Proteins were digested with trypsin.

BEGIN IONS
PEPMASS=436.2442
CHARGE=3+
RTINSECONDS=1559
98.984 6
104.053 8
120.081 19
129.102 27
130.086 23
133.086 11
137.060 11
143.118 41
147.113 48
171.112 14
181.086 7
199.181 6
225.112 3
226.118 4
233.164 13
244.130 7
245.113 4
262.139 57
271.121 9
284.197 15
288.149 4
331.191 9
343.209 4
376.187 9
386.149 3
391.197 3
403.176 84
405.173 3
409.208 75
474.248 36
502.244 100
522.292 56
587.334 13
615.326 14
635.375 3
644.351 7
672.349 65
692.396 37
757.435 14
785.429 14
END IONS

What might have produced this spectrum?
MRDVIGIIFDK (99%)

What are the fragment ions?
104.053 = immonium M, 120.081 = immonium F, 129.102 = y1-H2O+, 130.086 = y1-NH3+, 143.118 = internal-IG-CO, 147.113 = y1+, 171.112 = internal-IG, 244.130 = y2-H2O+, 245.113 = y2-NH3+, 262.139 = y2+, 271.121 = b2-NH3+, 284.197 = internal-IGI, 288.149 = b2+, 376.187 = internal-IFD, 386.149 = b3-NH3+, 391.197 = y3-H2O+, 403.176 = b3+, 409.208 = y3+, 474.248 = a4+, 502.244 = b4+, 522.292 = y4+, 587.334 = a5+, 615.326 = b5+, 635.375 = y5+, 644.351 = a6+, 672.349 = b6+, 692.396 = y6+, 757.435 = a7+, 785.429 = b7+

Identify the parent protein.
Flagellar protein FlaG (AA977_03500, A0A1A9HE81, Helicobacter pylori), residues 113 to 123; it is shared, with other genes numbering 21.